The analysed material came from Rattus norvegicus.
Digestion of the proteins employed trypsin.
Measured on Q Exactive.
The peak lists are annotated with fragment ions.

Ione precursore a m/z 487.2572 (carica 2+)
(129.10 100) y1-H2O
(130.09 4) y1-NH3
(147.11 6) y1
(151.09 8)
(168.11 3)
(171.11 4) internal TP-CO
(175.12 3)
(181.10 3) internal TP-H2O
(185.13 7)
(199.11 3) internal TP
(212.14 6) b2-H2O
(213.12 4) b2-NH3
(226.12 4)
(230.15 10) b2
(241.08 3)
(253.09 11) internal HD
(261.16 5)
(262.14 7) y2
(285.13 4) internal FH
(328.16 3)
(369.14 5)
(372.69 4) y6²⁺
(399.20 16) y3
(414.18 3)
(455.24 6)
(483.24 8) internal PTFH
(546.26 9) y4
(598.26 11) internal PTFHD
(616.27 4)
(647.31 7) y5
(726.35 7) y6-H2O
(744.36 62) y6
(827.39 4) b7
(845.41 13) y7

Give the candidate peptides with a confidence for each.
KTPTFHDK - 99%

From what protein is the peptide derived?
Cytochrome c oxidase subunit 7B, mitochondrial (Cox7b, P80431), residues 29 to 36.

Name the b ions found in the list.
b2 and b7.